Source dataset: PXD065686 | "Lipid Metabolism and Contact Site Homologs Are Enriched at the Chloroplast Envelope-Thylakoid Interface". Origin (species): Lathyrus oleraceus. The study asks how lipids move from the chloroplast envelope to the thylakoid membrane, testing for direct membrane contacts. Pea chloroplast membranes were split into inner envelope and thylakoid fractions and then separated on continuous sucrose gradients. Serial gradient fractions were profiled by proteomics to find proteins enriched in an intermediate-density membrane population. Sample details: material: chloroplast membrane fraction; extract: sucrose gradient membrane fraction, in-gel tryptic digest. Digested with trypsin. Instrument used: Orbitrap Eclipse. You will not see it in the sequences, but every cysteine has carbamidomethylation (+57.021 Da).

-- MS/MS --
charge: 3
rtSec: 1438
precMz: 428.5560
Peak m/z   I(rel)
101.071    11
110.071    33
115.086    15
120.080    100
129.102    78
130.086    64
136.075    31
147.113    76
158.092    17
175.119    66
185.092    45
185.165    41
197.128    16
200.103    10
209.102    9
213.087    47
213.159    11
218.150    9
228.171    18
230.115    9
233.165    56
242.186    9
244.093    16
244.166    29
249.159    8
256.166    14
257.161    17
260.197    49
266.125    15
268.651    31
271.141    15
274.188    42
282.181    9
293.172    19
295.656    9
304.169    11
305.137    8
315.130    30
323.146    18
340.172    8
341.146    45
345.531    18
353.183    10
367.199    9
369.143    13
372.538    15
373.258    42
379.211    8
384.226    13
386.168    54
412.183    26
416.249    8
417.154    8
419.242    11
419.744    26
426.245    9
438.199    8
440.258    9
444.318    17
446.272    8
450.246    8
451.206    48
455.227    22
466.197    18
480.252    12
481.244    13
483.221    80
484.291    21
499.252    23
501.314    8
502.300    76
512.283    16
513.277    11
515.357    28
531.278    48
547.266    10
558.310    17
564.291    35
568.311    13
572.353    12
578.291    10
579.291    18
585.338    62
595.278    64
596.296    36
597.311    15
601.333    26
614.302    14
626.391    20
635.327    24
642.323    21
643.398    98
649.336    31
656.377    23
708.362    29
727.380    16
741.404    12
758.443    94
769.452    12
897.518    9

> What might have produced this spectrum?
NAHQLAM(+15.99)EVVR [almost certain]

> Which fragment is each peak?
ion	m/z
imm. Q	101.071
imm. H	110.071
a2	158.092
y1	175.119
y2-NH3	257.161
y2	274.188
b3-H2O	305.137
b3	323.146
y3	373.258
b4	451.206
y4-H2O	484.291
y4	502.300
b5-NH3	547.266
b5	564.291
y5-CH4SO	585.338
b6	635.327
y5	649.336
y6-CH4SO	656.377
y8-CH4SO	897.518

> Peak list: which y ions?
y1, y2, y3, y4 and y5.

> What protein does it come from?
Sulfite reductase [ferredoxin], chloroplastic (SIR, Q75NZ0, Pisum sativum), residues 663 to 673; the same sequence is also encoded elsewhere (other genes: 2).

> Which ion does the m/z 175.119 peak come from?
m/z 175.119 is identified as y1, representing the last residue (R), charge 1+.

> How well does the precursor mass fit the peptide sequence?
The calculated m/z comes out at 428.5557, for an error of +0.8 ppm.